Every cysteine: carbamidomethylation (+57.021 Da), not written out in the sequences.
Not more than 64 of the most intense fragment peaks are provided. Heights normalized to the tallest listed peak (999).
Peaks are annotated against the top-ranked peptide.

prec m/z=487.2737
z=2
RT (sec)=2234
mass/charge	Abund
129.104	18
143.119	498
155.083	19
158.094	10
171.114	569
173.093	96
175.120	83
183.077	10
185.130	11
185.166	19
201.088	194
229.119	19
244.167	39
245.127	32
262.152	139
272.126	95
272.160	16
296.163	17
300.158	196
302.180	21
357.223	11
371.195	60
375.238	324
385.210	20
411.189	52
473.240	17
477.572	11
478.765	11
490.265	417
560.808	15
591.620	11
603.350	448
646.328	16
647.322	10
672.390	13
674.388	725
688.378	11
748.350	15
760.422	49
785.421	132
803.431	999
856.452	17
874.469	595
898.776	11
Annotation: 175.120 is y1; 262.152 is y2; 375.238 is y3; 490.265 is y4; 603.350 is y5; 302.180 is y5^2; 674.388 is y6; 803.431 is y7; 874.469 is y8; 171.114 is b2; 300.158 is b3; 371.195 is b4; 158.094 is y1-NH3; 245.127 is y2-NH3; 357.223 is y3-H2O; 473.240 is y4-NH3; 785.421 is y7-H2O; 856.452 is y8-H2O; 143.119 is a2; 272.160 is a3; 173.093 is AE-CO internal; 183.077 is AE-H2O internal; 185.130 is AL internal; 201.088 is AE internal; 229.119 is LD internal; 272.126 is AEA internal; 385.210 is AEAL internal
Hits: {"VAEALDISR": "confident"}
Modifications: none | Molecular formula: C41H72N12O15 | Precursor mass error: +9.1 ppm | Organism: Homo sapiens | Stretches of unproven order: none

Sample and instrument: The sample was obtained from Homo sapiens. Dissociation method: HCD.